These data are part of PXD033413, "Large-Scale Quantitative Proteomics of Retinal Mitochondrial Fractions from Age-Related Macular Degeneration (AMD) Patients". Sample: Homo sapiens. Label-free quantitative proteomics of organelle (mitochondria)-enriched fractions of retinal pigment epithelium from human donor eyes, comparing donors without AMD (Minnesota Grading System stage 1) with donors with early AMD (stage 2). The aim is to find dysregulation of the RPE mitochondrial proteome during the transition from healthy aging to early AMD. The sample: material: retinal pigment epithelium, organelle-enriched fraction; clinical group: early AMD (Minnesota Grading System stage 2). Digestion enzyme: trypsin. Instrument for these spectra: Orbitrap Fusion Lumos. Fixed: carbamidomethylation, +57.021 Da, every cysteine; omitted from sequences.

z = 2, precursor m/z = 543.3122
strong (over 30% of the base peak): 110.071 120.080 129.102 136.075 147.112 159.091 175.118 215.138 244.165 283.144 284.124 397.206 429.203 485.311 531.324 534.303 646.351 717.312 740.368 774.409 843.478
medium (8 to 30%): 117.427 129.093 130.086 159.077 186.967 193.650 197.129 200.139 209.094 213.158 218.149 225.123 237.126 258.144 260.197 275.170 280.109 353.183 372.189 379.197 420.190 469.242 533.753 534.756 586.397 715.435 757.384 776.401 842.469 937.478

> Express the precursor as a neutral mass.
1084.610 Da, from (m/z − 1.00728) × 2.

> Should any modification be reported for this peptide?
Nope.

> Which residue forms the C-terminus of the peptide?
Lysine, i.e. K.

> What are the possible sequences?
ELQELTKPK, probability 0.98

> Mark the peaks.
y(1)-H2O 129.10; y(1)-NH3 130.09; y(1) 147.11; a(2) 215.14; b(2)-H2O 225.12; y(2) 244.17; b(3)-H2O 353.18; precursor-H2O++ 534.30; y(5) 586.40; y(6) 715.44; b(7) 842.47; y(7) 843.48

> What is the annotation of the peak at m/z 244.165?
m/z 244.165 corresponds to y(2), i.e. the last 2 residues (PK), charge 1+.

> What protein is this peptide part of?
Transmembrane protein 169 (TMEM169, Q96HH4), residues 128 to 136.